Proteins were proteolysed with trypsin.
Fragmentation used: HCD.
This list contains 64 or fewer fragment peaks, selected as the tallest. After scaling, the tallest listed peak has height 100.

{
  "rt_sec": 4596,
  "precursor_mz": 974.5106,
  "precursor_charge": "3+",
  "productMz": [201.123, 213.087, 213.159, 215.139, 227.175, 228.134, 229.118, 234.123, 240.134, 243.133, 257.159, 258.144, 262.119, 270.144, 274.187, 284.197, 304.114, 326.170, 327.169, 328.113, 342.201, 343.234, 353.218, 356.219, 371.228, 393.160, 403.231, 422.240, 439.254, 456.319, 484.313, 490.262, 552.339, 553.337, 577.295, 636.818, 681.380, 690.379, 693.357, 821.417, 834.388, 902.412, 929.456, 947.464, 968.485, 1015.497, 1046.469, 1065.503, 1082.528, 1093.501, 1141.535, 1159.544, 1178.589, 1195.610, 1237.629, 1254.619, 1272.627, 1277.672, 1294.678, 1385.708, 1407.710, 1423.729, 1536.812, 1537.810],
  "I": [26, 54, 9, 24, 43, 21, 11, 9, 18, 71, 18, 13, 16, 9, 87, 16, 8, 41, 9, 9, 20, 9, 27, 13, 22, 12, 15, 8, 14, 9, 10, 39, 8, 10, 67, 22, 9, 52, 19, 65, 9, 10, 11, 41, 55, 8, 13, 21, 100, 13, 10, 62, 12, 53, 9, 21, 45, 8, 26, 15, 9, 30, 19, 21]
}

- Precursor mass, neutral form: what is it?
  2920.510 Da, the result of (m/z minus 1.00728) times 3.

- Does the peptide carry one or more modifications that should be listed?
  None.

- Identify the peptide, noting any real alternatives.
  ILGSLSSSSDPDLILEVLNFMLSSEVR [very strong]

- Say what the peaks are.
  1082.53 y9
274.19 y2
243.13 int. LE
577.30 y5
821.42 y7
1159.54 b12
968.49 y8
213.09 int. DP
1195.61 y10
690.38 y6
1272.63 b13
227.18 b2
326.17 int. PDL
947.46 b10
490.26 y4
1423.73 y12
353.22 b4-18
1294.68 y11
201.12 int. SL
215.14 int. LE-28
371.23 b4
1254.62 b13-18
1537.81 y13 isotope
228.13 int. LN
1065.50 y9-17
342.20 int. DLI
1536.81 y13
240.13 int. LGS-18
257.16 y2-17
284.20 b3
262.12 int. NF
1385.71 b14
403.23 y3
439.25 int. PDLI
356.22 int. ILE
258.14 int. LGS
393.16 int. NFM
1178.59 y10-17
929.46 b10-18
229.12 int. DL
553.34 b6-18
484.31 b5
1141.54 b12-18
234.12 int. NF-28
213.16 int. VL
343.23 a4
681.38 int. PDLILE
456.32 a5
328.11 int. DPD
304.11 int. SSE
552.34 int. PDLIL